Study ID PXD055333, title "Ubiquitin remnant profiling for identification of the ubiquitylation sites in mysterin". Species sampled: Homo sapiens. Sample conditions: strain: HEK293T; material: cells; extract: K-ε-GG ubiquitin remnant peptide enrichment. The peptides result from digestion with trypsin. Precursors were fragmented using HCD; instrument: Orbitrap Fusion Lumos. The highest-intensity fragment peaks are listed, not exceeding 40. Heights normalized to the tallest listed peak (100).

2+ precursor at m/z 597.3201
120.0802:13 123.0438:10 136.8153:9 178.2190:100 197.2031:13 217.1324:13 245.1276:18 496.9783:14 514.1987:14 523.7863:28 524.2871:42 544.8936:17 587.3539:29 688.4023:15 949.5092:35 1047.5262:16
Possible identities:
1. FPFNTPK[+114.0429]TK - 80%
2. FPFNTPKTK[+114.0429] - 15%
The site of the modification is ambiguous.
From protein: Asparagine synthetase [glutamine-hydrolyzing] (ASNS, P08243); Species: Homo sapiens
Fragment annotation, taking the likeliest candidate: 949.5092 (y7), 587.3539 (y4), 523.7863 (y8^2), 245.1276 (b2), 1047.5262 (b8), 688.4023 (y5), 217.1324 (a2), 120.0802 (F immonium)